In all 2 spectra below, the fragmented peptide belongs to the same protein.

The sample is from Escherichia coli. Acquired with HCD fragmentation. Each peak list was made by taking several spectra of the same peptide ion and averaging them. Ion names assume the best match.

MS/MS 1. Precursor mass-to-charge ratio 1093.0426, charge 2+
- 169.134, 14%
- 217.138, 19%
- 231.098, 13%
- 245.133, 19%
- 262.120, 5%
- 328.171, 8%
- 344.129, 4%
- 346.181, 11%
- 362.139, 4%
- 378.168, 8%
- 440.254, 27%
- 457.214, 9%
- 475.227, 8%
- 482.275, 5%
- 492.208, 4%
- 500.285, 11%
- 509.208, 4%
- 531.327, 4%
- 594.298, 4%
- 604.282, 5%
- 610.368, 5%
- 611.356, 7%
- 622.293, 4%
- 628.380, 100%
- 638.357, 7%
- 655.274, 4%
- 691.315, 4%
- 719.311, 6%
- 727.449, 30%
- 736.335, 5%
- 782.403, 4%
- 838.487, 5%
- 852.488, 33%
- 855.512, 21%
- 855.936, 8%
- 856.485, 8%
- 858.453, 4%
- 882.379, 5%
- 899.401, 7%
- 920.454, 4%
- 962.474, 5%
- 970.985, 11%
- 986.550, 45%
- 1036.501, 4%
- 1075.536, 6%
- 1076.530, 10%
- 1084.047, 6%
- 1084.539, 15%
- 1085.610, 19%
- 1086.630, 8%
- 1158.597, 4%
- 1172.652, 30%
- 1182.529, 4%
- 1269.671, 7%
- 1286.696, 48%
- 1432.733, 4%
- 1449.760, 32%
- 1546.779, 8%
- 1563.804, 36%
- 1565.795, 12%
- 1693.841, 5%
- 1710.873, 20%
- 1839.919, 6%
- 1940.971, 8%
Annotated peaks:
| m/z | ion |
|---|---|
| 531.33 | y4 |
| 628.38 | y5 +P |
| 727.45 | y6 +V |
| 855.51 | y7 +Q |
| 986.55 | y8 +M |
| 1085.61 | y9 +V |
| 1172.65 | y10 +S |
| 1286.70 | y11 +N |
| 1449.76 | y12 +Y |
| 1563.80 | y13 +N |
| 782.40 | y13^2 |
| 1710.87 | y14 +F |
| 855.94 | y14^2 |
| 1839.92 | y15 +E |
| 920.45 | y15^2 |
| 1940.97 | y16 +T |
| 970.99 | y16^2 |
| 1036.50 | y17^2 +M |
| 245.13 | b2 +LM |
| 346.18 | b3 +T |
| 475.23 | b4 +E |
| 622.29 | b5 +F |
| 736.34 | b6 +N |
| 899.40 | b7 +Y |
| 610.37 | y5-H2O |
| 611.36 | y5-NH3 |
| 838.49 | y7-NH3 |
| 1269.67 | y11-NH3 |
| 1432.73 | y12-NH3 |
| 1546.78 | y13-NH3 |
| 1693.84 | y14-NH3 |
| 962.47 | y16-NH3^2 |
| 328.17 | b3-H2O |
| 457.21 | b4-H2O |
| 604.28 | b5-H2O |
| 719.31 | b6-NH3 |
| 882.38 | b7-NH3 |
| 1182.53 | b10-NH3 |
| 217.14 | a2 |
| 594.30 | a5 |
| 1084.05 | prec-H2O^2 |
| 1084.54 | prec-NH3^2 |
| 231.10 | int(TE) |
| 262.12 | int(FN) |
| 344.13 | int(MTE-H2O) |
| 362.14 | int(MTE) |
| 378.17 | int(TEF) |
| 482.28 | int(PRVE) |
| 492.21 | int(TEFN) |
| 509.21 | int(MTEF) |
| 1086.63 | y9 M+1 |
Best candidate: LMTEFNYNSVMQVPRVEK - near certain

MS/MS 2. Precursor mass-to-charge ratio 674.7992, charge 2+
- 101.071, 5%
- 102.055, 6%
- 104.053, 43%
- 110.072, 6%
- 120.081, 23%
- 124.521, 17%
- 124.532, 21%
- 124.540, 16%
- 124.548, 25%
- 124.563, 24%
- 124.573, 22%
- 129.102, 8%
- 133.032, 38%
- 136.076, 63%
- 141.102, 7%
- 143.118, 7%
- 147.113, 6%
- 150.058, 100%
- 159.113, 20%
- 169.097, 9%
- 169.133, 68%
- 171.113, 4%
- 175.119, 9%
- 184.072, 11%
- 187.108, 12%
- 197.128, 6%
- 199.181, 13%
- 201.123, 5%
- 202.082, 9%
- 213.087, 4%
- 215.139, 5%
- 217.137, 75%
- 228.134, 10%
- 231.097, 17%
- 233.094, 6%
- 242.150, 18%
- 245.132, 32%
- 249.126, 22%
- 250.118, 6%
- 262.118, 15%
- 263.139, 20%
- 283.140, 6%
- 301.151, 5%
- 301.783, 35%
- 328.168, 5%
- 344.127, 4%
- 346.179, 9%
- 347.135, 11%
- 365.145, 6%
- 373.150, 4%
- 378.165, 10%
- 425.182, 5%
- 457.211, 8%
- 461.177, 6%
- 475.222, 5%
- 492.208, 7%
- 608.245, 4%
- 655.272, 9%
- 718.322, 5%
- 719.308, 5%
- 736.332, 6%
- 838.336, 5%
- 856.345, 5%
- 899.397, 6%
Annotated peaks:
| m/z | ion |
|---|---|
| 150.06 | y1 +M |
| 249.13 | y2 +V |
| 245.13 | b2 +LM |
| 346.18 | b3 +T |
| 475.22 | b4 +E |
| 736.33 | b6 +FN |
| 899.40 | b7 +Y |
| 328.17 | b3-H2O |
| 457.21 | b4-H2O |
| 718.32 | b6-H2O |
| 719.31 | b6-NH3 |
| 217.14 | a2 |
| 159.11 | int(SV-CO) |
| 169.10 | int(SV-H2O) |
| 184.07 | int(NS-H2O) |
| 187.11 | int(SV) |
| 202.08 | int(NS) |
| 213.09 | int(TE-H2O) |
| 231.10 | int(TE) |
| 233.09 | int(MT) |
| 262.12 | int(FN) |
| 283.14 | int(NSV-H2O) |
| 301.15 | int(NSV) |
| 347.14 | int(YNS-H2O) |
| 365.15 | int(YNS) |
| 378.17 | int(TEF) |
| 425.18 | int(FNY) |
| 492.21 | int(TEFN) |
| 102.06 | Imm-E |
| 104.05 | Imm-M |
| 120.08 | Imm-F |
| 136.08 | Imm-Y |
Best candidate: LMTEFNYNSVM - near certain

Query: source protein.
Large ribosomal subunit protein uL5 (rplE, P62399).

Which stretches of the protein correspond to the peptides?
LMTEFNYNSVM (16-26), LMTEFNYNSVMQVPRVEK (16-33).

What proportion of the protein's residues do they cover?
10% (18 of 179 residues).